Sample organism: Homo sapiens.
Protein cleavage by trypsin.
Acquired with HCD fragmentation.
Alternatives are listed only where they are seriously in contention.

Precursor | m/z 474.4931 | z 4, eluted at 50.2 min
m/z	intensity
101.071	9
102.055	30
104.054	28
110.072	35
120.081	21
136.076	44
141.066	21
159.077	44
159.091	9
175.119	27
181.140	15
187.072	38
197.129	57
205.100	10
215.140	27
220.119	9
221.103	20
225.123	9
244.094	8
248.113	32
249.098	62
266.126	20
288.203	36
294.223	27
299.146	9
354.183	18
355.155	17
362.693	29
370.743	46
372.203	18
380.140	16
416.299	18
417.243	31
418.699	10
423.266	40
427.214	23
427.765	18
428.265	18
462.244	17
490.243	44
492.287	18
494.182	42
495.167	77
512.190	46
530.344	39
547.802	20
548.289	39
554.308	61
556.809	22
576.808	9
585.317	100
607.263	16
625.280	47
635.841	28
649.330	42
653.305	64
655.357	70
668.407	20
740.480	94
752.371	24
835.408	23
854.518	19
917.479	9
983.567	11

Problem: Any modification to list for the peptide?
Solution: Negative.

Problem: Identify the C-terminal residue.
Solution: R = arginine.

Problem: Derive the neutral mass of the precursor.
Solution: 1893.943 Da. Working: subtract the proton mass 1.00728 from the m/z, then multiply by 4.

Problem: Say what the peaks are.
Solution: 175.119 is y1, 288.203 is y2, 416.299 is y3, 530.344 is y4, 740.480 is y6, 370.743 is y6(2+), 854.518 is y7, 427.765 is y7(2+), 983.567 is y8, 492.287 is y8(2+), 556.809 is y9(2+), 585.317 is y10(2+), 635.841 is y11(2+), 266.126 is b2, 512.190 is b4, 625.280 is b5, 547.802 is y9-H2O(2+), 548.289 is y9-NH3(2+), 576.808 is y10-NH3(2+), 248.113 is b2-H2O, 249.098 is b2-NH3, 380.140 is b3-NH3, 494.182 is b4-H2O, 495.167 is b4-NH3, 607.263 is b5-H2O, 355.155 is b6-NH3(2+), 101.071 is a1, 141.066 is internal TG-H2O, 159.077 is internal TG, 187.072 is internal GE, 197.129 is internal IT-H2O, 215.140 is internal IT, 244.094 is internal EN, 102.055 is immonium E, 104.054 is immonium M, 110.072 is immonium H, 428.265 is y7(2+) 13C

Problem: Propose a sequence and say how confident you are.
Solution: {"QHMDITGEENPLNKLR": "confident, 99%"}

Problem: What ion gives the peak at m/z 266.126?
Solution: The peak at m/z 266.126 is assigned to b2, which represents the first 2 residues (QH), charge 1+.

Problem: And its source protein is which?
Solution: Aminopeptidase B (RNPEP, Q9H4A4), residues 381 to 396.